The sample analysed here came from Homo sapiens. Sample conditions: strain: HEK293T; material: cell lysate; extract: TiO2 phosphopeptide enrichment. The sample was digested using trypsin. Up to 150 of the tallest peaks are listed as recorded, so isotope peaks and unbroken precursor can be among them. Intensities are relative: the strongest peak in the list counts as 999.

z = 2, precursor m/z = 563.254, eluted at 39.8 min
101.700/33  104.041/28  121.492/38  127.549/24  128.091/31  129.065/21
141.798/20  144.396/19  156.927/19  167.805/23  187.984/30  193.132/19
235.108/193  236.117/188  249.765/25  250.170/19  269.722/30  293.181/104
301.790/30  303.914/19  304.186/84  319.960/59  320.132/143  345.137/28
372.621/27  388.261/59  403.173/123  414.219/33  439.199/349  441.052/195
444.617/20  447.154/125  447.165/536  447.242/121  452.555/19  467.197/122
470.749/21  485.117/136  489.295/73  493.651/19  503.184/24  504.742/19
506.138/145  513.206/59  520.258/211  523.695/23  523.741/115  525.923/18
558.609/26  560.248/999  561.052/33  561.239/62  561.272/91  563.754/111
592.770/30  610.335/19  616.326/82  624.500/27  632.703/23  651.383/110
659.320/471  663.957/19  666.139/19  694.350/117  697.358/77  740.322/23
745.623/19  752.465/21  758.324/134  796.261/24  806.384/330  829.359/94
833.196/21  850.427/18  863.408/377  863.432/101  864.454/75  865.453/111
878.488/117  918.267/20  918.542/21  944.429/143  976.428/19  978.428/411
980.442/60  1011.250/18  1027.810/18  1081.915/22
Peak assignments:
y3 447.165
y4 560.248
y5 659.320
y6 806.384
y7 863.408
y8 978.428
b4 467.197
a2 235.108
a4 439.199
Suggested sequence: FDGFVLY(ph)GK
Chance of being right: 99%
PTMs: phosphorylation on Y7
Chemical formula: C52H73N10O16P
Calculated monoisotopic mass: 1124.4944 Da
Neutral mass: 1124.493 Da
Order taken from the database: Y7-K9